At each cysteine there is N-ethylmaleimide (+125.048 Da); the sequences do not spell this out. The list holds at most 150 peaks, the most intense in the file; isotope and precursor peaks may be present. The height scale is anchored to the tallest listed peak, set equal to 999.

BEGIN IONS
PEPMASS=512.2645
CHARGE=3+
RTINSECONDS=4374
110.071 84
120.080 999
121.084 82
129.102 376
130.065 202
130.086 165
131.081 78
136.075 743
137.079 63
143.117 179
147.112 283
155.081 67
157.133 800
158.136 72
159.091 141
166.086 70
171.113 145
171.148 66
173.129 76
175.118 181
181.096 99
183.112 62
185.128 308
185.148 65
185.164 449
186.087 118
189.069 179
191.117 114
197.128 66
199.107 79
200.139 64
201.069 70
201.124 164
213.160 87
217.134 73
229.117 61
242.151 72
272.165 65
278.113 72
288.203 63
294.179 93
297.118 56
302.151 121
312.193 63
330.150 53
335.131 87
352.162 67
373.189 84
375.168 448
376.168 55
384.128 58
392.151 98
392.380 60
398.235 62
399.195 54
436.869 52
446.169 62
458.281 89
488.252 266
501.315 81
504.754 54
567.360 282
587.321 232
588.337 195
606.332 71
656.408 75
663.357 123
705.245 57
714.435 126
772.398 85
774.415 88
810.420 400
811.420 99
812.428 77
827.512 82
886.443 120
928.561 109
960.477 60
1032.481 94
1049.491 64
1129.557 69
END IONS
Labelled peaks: 147.112 -> y1 | 375.168 -> y2 | 488.252 -> y3 | 587.321 -> y4 | 772.398 -> y6 | 886.443 -> y7 | 185.128 -> b2 | 373.189 -> b4 | 129.102 -> y1-H2O | 130.086 -> y1-NH3 | 1032.481 -> y8-NH3 | 157.133 -> a2 | 302.151 -> internal-LMG | 335.131 -> internal-YNG | 399.195 -> internal-NGQV | 136.075 -> Imm-Y | 137.079 -> Imm-Y iso1 | 158.136 -> a2 iso1 | 376.168 -> y2 iso1
Putative peptide: ALMGLYNGQVLCK 99%
Molecular formula: C68H111N17O19S2; Calculated mass: 1533.7684 Da; Error: +2.2 ppm; Intensity explained: 38%; Source protein: Trifunctional enzyme subunit alpha, mitochondrial (Hadha, Q64428); Species: Rattus norvegicus; Observed mass: 1533.772 Da; Order taken from the database: A1-L2, M3-G4, L5-Y6, G8-Q9

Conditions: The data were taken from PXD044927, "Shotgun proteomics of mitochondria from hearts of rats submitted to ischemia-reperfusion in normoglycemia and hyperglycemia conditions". The sample derives from Rattus norvegicus. Study of how hyperglycemia affects heart sensitivity to ischemia-reperfusion. Isolated rat hearts were perfused ex vivo with normoglycemic or hyperglycemic Krebs-Henseleit buffer and submitted to ischemia-reperfusion, and cardiac mitochondria were analysed by label-free shotgun proteomics. Recorded for this sample: material: cardiac mitochondria; treatment: ex vivo ischemia-reperfusion; medium: hyperglycemic Krebs-Henseleit buffer. Protease used: trypsin. Source instrument: Q Exactive HF.